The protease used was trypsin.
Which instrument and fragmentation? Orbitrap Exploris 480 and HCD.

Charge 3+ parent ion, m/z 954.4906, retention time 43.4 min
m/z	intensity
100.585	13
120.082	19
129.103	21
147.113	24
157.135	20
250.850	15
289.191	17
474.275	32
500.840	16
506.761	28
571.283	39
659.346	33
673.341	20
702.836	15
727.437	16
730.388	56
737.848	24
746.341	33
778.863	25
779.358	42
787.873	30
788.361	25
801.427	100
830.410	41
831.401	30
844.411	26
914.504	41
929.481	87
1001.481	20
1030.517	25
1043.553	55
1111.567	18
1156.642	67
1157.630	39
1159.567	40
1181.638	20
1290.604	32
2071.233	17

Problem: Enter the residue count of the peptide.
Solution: It contains 28 residues.

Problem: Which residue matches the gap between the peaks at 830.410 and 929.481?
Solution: Gap: 99.071 | Match: valine (V) | Residue mass: 99.068

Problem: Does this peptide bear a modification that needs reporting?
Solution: Yes - deamidation on Q11.

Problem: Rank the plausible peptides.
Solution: RVDETASAVTQ(+0.98)MNSTILEIAANAGQAAK
P(correct): 98%

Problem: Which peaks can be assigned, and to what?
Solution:
801.427 → y9
929.481 → b9
1156.642 → y12
730.388 → y8
1043.553 → y11
914.504 → y10
830.410 → b8
1159.567 → b11
571.283 → b11-H2O++
659.346 → y7
746.341 → b14++
1290.604 → b12
474.275 → y5
787.873 → b15-H2O++
506.761 → b10-H2O++
844.411 → b16-H2O++
1030.517 → b10
788.361 → b15-NH3++
147.113 → y1
129.103 → y1-H2O
289.191 → y3
702.836 → b13++

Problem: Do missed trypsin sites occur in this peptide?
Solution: 1, located after R1.